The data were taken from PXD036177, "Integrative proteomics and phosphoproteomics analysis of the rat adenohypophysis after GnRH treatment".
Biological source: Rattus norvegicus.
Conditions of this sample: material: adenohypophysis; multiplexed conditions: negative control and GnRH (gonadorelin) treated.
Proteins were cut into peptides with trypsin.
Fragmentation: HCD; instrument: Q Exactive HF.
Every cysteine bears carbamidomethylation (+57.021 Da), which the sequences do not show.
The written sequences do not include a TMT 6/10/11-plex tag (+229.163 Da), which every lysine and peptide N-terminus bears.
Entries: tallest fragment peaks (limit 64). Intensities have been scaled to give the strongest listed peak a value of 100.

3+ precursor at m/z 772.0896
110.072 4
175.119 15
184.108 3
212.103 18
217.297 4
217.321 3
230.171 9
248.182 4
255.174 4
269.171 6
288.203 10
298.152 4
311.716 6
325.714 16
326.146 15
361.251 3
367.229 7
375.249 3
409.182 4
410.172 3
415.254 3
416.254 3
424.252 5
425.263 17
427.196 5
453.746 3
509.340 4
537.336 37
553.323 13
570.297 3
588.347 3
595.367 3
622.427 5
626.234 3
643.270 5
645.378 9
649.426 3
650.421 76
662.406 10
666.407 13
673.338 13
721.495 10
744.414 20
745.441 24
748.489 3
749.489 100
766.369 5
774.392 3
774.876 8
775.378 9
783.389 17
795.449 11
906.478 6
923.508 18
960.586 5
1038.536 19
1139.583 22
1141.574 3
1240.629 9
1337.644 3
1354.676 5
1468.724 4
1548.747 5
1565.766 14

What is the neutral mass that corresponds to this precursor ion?
From (m/z − 1.00728) × 3 we get 2313.247 Da.

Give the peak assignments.
110.072 [imm(H)]; 175.119 [y1]; 184.108 [int. PN-CO]; 212.103 [int. PN]; 230.171 [intact tag]; 269.171 [b3(2+)]; 288.203 [y2]; 325.714 [b4(2+)]; 326.146 [int. PNN]; 367.229 [b1]; 375.249 [b5(2+)]; 424.252 [b2]; 425.263 [y3]; 427.196 [int. PNNT]; 453.746 [y7-NH3(2+)]; 509.340 [a3]; 537.336 [b3]; 553.323 [y4]; 570.297 [y9(2+)]; 588.347 [b9(2+)]; 622.427 [a4]; 643.270 [int. PNNTTD]; 650.421 [b4]; 666.407 [y5]; 721.495 [a5]; 749.489 [b5]; 774.876 [y13-NH3(2+)]; 775.378 [y13-NH3(2+) isotope]; 783.389 [y13(2+)]; 795.449 [y6]; 906.478 [y7-NH3]; 923.508 [y7]; 960.586 [b7]; 1038.536 [y8]; 1139.583 [y9]; 1240.629 [y10]; 1337.644 [y11-NH3]; 1354.676 [y11]; 1468.724 [y12]; 1548.747 [y13-NH3]; 1565.766 [y13]

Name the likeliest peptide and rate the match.
HGLLVPNNTTDQELQHIR 99%

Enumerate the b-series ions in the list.
b1, b2, b3, b4, b5, b7 and b9.

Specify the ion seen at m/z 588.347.
That peak, m/z 588.347, is b9(2+): the first 9 residues (HGLLVPNNT), charge 2+.